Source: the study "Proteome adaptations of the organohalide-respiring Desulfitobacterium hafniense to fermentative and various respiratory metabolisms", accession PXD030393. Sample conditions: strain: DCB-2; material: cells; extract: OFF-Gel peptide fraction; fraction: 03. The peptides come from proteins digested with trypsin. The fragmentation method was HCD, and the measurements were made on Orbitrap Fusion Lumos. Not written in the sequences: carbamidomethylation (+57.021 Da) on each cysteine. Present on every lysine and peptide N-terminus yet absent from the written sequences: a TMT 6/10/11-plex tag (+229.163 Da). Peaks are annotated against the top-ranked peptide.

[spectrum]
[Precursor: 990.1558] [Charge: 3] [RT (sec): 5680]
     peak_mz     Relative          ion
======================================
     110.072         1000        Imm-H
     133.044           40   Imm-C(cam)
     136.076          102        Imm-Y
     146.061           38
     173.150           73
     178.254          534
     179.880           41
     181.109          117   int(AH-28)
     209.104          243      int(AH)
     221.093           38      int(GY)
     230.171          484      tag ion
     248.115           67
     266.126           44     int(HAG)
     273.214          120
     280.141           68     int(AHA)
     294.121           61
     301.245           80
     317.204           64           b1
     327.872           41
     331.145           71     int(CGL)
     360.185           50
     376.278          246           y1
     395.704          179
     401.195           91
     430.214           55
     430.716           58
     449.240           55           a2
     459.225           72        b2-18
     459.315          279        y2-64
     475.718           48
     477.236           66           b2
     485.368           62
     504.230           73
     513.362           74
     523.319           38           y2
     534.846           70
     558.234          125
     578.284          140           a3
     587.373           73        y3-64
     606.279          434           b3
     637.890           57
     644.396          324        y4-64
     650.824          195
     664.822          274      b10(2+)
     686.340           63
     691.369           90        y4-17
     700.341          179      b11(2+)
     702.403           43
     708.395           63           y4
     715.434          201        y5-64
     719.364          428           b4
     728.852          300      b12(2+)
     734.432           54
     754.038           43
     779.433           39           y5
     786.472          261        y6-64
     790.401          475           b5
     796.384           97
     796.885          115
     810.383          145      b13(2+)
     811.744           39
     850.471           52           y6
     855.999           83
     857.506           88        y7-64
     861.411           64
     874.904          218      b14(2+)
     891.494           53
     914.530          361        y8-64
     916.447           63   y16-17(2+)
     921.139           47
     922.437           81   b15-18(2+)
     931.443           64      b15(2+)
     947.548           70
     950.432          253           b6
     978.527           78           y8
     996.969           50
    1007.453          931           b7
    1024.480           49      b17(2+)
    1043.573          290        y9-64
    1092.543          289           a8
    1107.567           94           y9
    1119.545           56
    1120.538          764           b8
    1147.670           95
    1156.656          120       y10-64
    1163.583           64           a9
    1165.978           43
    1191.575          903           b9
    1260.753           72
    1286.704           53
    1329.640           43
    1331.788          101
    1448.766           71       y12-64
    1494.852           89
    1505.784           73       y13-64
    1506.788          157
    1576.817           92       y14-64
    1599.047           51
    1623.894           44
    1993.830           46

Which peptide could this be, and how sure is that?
{"SCELACGLAHAGYEIEGAAAGQM(ox)K": 0.99}

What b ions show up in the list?
b1, b2, b3, b4, b5, b6, b7, b8, b9, b10, b11, b12, b13, b14, b15 and b17.

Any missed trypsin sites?
No site was missed.

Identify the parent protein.
4Fe-4S ferredoxin iron-sulfur binding domain protein (Dhaf_3791, B8FRP7), residues 21 to 44.